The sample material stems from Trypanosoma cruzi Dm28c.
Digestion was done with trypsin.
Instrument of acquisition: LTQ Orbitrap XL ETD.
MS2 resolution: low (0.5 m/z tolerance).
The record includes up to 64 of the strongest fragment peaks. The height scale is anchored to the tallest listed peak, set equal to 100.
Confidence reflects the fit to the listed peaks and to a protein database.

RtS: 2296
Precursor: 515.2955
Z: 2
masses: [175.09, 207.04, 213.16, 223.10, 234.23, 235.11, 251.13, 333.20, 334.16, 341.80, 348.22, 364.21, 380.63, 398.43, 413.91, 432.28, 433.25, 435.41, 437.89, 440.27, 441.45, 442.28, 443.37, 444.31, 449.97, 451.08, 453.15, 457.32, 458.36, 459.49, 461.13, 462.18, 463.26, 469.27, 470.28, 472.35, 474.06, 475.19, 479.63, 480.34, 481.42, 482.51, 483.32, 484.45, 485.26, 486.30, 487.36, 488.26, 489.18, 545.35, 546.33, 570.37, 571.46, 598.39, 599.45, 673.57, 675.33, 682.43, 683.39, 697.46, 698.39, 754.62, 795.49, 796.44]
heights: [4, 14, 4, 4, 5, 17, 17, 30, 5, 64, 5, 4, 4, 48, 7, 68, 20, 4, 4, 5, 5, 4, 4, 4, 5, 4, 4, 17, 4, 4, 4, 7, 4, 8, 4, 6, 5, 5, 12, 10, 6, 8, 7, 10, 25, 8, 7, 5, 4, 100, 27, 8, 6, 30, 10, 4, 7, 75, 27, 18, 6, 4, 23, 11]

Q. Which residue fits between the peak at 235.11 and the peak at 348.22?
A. It works out to 113.11, which fits leucine or isoleucine (L/I) (residue mass 113.08).

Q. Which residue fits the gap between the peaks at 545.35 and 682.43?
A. The residue mass of histidine (H) is 137.06, which matches the gap of 137.08.

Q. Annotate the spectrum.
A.
y1 +R: 175.09
y3 +GT: 333.20
y4 +V: 432.28
y5 +L: 545.35
y6 +H: 682.43
y6^2: 341.80
y7 +L: 795.49
y7^2: 398.43
b2 +AY: 235.11
b3 +L: 348.22
b4 +H: 485.26
b5 +L: 598.39
b6 +V: 697.46
a2: 207.04
a5: 570.37
y4 iso1: 433.25
b4 iso1: 486.30
y5 iso1: 546.33
b5 iso1: 599.45
y6 iso1: 683.39
b6 iso1: 698.39
y7 iso1: 796.44

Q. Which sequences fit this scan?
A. AYLHLVGTR - 99%

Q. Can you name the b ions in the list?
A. b2, b3, b4, b5 and b6.

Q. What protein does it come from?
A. 40S ribosomal protein S6 (TCDM_07959, V5B8X2), residues 211 to 219.